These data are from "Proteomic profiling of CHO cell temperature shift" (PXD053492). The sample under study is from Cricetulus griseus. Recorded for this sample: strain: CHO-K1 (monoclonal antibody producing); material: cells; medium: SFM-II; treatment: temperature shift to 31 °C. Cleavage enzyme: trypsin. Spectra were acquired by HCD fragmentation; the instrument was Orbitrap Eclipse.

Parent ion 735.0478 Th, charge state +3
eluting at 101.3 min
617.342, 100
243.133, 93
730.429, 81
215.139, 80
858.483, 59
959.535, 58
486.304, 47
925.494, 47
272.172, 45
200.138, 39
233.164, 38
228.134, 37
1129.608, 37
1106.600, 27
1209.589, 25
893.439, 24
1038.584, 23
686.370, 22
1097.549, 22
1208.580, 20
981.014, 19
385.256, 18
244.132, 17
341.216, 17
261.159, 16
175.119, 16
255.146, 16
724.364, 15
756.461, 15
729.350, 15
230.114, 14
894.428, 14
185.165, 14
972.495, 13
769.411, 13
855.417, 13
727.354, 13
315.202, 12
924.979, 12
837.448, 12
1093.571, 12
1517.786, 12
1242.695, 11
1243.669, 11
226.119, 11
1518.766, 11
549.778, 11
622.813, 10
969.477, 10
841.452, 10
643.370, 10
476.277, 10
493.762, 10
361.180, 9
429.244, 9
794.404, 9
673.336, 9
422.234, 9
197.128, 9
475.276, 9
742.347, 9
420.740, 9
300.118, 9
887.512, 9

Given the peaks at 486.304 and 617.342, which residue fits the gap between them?
Delta = 131.038; match: methionine (M) (residue mass 131.040).

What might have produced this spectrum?
LEIDKSPEGQFTQLMTLPR (99%)

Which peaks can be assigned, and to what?
175.119 -> y1, 272.172 -> y2, 385.256 -> y3, 486.304 -> y4, 617.342 -> y5, 730.429 -> y6, 858.483 -> y7, 959.535 -> y8, 1106.600 -> y9, 1517.786 -> y13, 981.014 -> y17++, 243.133 -> b2, 686.370 -> b6, 969.477 -> b9, 1097.549 -> b10, 622.813 -> b11++, 673.336 -> b12++, 255.146 -> y2-NH3, 841.452 -> y7-NH3, 420.740 -> y7-H2O++, 794.404 -> y14-NH3++, 972.495 -> y17-NH3++, 215.139 -> a2, 230.114 -> internal TQ
Probably co-isolated: NLINQMLTINPAK (2+), giving 228.134 -> b2, 315.202 -> y3, 341.216 -> b3, 429.244 -> y4, 756.461 -> y7, 1129.608 -> y10, 1242.695 -> y11